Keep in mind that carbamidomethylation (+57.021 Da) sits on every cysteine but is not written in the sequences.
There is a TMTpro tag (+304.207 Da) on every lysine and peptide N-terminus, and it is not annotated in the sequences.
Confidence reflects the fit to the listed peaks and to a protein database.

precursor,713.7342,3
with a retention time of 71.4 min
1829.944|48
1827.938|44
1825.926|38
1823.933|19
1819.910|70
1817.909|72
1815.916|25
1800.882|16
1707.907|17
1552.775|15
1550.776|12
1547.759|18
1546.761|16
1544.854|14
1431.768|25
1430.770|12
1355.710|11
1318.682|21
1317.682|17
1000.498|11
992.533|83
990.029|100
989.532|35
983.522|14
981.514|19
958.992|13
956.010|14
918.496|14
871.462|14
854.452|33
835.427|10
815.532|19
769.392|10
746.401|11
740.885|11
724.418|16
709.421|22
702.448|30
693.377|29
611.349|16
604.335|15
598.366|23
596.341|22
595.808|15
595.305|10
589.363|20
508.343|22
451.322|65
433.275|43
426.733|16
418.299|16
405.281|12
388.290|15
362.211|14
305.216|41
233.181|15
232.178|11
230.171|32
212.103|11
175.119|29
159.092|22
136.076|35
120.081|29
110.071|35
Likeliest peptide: QYIISEELISEGK plus a sodium ion in place of a proton (+21.982 Da), site not determined (confidence 90%)
Protein: ADP-sugar pyrophosphatase (NUDT5, Q9UKK9); Position in protein: 15-27; Taxon: Homo sapiens
Marked peaks:
136.076,imm Y
305.216,intact tag
405.281,a1+
433.275,b1+
451.322,y1+
508.343,y2+
596.341,b2+
709.421,b3+
724.418,y4+
1317.682,y9+
1318.682,y9+ isotope
1430.770,y10+

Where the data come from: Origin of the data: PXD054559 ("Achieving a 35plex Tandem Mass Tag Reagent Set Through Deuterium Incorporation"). Organism: Homo sapiens. Sample details: material: cells. Peptides were generated by digestion with trypsin. For these spectra the fragmentation method was HCD.